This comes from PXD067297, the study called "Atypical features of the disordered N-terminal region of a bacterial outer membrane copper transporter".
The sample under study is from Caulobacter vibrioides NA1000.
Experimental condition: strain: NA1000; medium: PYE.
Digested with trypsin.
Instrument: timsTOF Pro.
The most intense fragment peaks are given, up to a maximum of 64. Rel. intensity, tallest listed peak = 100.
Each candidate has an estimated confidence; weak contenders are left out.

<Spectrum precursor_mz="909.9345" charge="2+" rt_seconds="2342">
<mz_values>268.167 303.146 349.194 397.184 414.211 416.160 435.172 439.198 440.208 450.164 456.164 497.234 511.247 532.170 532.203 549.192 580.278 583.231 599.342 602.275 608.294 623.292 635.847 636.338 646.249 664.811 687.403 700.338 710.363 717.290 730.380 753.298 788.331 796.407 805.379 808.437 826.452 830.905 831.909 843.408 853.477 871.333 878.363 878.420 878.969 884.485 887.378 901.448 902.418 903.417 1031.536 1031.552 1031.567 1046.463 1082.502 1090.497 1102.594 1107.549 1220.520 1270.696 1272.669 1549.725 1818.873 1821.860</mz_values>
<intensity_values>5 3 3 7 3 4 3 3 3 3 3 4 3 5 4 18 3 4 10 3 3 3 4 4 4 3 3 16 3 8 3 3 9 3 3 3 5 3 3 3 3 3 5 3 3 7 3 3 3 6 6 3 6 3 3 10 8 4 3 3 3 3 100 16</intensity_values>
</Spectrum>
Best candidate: TGQM[+15.9949]DPAAFGVEPVLDR (prob. 0.90)
PTMs: oxidation on M4; Calculated monoisotopic mass: 1817.8618 Da; Share of listed intensity explained: 48%; Cleavages seen: 7 of 16; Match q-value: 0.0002; From protein: MoxR-like ATPase (CCNA_00601, A0A0H3C7C5); Organism: Caulobacter vibrioides; Neutral mass: 1817.854 Da; Stretches of unproven order: T1-G2, Q3-D5, G10-E12, P13-R17
Assignments: 1818.873 is precursor, 549.192 is b5, 599.342 is y5, 788.331 is b8, 1102.594 is y10, 717.290 is b7, 884.485 is y8, 532.170 is b5-NH3, 646.249 is b6, 416.160 is b4-H2O, 635.847 is y12(2+), 1270.696 is y12, 1031.552 is y9, 830.905 is y15(2+), 1220.520 is b12